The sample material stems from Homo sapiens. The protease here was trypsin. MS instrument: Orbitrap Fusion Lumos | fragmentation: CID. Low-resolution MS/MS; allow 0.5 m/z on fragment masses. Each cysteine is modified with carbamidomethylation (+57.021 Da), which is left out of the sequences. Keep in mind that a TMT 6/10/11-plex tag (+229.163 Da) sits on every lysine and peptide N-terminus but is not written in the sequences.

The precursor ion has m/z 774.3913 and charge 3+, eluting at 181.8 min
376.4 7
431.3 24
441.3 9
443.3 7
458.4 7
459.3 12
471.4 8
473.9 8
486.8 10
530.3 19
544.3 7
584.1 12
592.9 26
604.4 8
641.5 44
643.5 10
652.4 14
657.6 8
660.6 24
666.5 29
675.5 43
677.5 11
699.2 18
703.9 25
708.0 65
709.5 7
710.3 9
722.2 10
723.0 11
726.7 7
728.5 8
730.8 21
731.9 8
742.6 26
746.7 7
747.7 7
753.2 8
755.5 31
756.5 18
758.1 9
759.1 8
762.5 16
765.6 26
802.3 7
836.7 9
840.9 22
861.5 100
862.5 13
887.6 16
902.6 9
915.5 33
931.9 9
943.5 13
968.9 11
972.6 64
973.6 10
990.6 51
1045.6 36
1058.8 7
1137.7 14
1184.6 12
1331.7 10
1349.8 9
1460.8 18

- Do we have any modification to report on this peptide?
  Yes, modified as follows: formylation on T11.

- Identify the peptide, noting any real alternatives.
  1. LQGINCGPDFT[Formyl]PSFANLGR (good)

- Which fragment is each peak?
  y(8)++	431.3
y(4)-H2O	441.3
a(2)	443.3
b(6)++	458.4
y(4)	459.3
b(2)	471.4
y(9)-H2O++ or b(7)++	486.8
y(5)	530.3
b(9)-H2O++	584.1
b(9)++	592.9
b(4)	641.5
b(10)-H2O++	657.6
b(10)++ or y(12)-H2O++	666.5
y(12)++	675.5
y(6)	677.5
y(13)++	703.9
b(11)++	730.8
b(5)	755.5
b(5) 13C	756.5
y(15)++	840.9
y(8)	861.5
y(8) 13C	862.5
a(6) or b(14)-H2O++	887.6
b(6)	915.5
b(15)++	931.9
b(7)	972.6
b(7) 13C	973.6
y(9)	990.6
b(17)++	1045.6
y(10)	1137.7
b(9)	1184.6
b(10)	1331.7
y(12)	1349.8
b(11)	1460.8

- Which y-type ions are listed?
  y4, y5, y6, y8, y9, y10, y12, y13 and y15.

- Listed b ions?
  b2, b4, b5, b6, b7, b9, b10, b11, b15 and b17.

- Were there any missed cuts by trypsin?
  Zero missed sites.

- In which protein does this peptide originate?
  Eukaryotic translation initiation factor 4 gamma 1 (EIF4G1, Q04637), residues 657 to 675.